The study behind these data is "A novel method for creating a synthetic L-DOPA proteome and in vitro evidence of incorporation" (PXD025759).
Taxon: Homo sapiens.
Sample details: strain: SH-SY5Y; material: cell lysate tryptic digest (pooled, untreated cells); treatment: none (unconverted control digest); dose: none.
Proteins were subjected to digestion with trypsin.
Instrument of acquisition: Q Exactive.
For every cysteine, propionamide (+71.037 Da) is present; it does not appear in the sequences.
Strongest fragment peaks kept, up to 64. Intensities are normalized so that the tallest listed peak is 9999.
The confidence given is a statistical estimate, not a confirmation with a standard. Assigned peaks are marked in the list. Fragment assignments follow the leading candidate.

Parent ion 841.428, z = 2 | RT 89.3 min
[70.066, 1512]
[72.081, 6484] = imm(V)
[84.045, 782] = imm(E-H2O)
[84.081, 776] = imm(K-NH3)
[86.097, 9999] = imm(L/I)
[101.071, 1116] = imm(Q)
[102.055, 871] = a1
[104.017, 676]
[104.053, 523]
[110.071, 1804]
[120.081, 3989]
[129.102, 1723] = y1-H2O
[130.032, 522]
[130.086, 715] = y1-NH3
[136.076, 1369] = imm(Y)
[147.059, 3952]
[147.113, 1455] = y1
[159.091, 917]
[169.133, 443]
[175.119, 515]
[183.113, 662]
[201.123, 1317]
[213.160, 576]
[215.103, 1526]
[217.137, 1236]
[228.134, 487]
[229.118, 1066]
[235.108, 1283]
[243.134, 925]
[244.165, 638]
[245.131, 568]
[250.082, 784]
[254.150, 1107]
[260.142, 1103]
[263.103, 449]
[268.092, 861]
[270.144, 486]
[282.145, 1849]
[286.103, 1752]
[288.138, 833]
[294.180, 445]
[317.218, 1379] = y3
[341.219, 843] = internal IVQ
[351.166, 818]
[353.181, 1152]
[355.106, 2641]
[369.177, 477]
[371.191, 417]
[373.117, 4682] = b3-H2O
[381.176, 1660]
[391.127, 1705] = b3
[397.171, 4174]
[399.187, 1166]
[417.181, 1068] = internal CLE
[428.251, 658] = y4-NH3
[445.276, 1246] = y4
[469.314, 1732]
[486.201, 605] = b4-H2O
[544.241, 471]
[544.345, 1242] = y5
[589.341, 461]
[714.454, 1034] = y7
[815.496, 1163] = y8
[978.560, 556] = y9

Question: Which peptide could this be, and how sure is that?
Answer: ESCLEAYTGIVQGLK
Posterior probability: 0.99